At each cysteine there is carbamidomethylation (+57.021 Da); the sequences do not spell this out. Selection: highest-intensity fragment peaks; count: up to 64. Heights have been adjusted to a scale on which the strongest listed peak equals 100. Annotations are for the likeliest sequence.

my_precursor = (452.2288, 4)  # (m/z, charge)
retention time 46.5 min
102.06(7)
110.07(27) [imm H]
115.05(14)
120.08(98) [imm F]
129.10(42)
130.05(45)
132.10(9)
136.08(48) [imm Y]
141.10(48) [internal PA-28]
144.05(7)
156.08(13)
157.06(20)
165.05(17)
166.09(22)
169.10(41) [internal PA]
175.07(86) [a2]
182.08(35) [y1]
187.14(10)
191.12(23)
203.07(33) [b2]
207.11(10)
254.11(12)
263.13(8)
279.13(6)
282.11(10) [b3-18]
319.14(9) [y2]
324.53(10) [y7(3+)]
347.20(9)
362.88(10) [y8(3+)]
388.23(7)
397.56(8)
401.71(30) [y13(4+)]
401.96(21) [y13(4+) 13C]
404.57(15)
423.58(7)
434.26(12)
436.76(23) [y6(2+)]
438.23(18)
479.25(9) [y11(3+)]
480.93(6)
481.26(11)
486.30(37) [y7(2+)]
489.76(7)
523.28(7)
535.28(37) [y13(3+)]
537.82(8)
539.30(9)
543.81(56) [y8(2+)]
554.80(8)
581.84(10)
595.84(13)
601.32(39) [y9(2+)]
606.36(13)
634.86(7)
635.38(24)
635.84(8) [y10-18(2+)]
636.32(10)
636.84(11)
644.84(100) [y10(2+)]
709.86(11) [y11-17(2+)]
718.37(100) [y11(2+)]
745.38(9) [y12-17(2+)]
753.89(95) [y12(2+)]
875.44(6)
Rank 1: DSPAFSN[+0.9840]DVIRKRHY
How sure: 0.99
Calculated monoisotopic mass: 1804.8856 Da | Precursor mass error: +0.2 ppm | Share of listed intensity explained: 68% | Protein: IQ motif and SEC7 domain-containing protein 1 (IQSEC1, Q6DN90) | Measured neutral mass: 1804.886 Da | Stretches of unproven order: D1-S2, I10-R13

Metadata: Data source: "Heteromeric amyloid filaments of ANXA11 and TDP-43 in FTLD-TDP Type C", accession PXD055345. The sample material stems from Homo sapiens. Digestion protease: chymotrypsin. MS2 spectra: HCD, acquired on Q Exactive Plus.